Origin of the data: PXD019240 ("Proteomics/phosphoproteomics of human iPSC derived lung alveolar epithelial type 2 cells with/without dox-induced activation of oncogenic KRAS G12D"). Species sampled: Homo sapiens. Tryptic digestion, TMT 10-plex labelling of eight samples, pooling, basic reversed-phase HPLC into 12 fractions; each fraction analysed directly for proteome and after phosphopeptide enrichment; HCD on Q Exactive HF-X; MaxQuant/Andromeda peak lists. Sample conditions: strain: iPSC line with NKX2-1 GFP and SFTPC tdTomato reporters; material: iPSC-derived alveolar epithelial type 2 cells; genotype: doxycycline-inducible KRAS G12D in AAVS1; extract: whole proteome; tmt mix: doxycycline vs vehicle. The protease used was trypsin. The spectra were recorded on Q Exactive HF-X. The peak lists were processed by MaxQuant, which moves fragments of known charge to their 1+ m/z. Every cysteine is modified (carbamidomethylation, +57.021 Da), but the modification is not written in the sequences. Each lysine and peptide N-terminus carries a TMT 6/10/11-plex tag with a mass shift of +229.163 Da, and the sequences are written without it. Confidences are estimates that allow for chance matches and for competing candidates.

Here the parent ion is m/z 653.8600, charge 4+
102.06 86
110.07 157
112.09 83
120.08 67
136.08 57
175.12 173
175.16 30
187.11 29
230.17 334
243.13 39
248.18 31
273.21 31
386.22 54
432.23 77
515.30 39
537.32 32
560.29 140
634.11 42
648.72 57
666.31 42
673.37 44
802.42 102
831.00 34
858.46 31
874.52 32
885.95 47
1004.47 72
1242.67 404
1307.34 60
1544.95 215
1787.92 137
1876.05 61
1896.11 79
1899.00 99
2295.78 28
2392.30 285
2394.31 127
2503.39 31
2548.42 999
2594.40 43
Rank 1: SDAGLESDTAM[+15.9949]KKGETLR (0.90)
Mods: oxidation on M11 | Bond coverage: 6 of 17 | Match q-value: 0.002 | Protein match: Nucleolar RNA helicase 2 (DDX21, Q9NR30) | Order not fixed by the main ion series: S1-D2, A3-G4, S7-D8, T9-L17
Matched peaks: imm. E (102.06); imm. R-NH3 (112.09); y1 (175.12); tag ion (230.17); b2 (432.23); b4 (560.29); b5 (673.37); b6 (802.42); b8 (1004.47); y10-CH4SO (1544.95); y13-CH4SO (1876.05)